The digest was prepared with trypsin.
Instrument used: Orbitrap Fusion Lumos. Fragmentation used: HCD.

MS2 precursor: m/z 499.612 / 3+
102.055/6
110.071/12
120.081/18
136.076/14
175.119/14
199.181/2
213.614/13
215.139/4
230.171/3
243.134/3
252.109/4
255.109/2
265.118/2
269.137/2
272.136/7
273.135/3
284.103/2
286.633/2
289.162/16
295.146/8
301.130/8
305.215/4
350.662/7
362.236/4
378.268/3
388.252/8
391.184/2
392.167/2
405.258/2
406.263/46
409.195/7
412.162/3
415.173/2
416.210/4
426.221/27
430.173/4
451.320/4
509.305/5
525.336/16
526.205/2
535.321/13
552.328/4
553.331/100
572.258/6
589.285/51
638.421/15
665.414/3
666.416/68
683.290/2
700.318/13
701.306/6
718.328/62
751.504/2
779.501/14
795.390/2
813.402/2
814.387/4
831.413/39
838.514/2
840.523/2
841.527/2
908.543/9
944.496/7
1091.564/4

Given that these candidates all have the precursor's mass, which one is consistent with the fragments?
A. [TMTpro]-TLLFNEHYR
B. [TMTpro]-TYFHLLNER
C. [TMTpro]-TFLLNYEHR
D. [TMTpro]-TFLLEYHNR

D, peptide [TMTpro]-TFLLEYHNR.

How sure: 0.99
What each peak is: [(102.06, "Imm-E"), (110.07, "Imm-H"), (120.08, "Imm-F"), (136.08, "Imm-Y"), (175.12, "y1"), (213.61, "y3 2+"), (215.14, "int LE-CO"), (243.13, "int LE"), (252.11, "int HN"), (272.14, "y2-NH3"), (273.14, "int YH-CO"), (286.63, "y4-NH3 2+"), (289.16, "y2"), (295.15, "y4 2+"), (301.13, "int YH"), (305.22, "tag ion"), (350.66, "y5-H2O 2+"), (378.27, "a1"), (406.26, "b1"), (409.20, "y3-NH3"), (412.16, "int EYH-H2O"), (415.17, "int YHN"), (416.21, "y6 2+"), (426.22, "y3"), (430.17, "int EYH"), (525.34, "a2"), (535.32, "b2-H2O"), (553.33, "b2"), (572.26, "y4-NH3"), (589.29, "y4"), (638.42, "a3"), (666.42, "b3"), (700.32, "y5-H2O"), (701.31, "y5-NH3"), (718.33, "y5"), (751.50, "a4"), (779.50, "b4"), (813.40, "y6-H2O"), (814.39, "y6-NH3"), (831.41, "y6"), (908.54, "b5"), (944.50, "y7"), (1091.56, "y8")]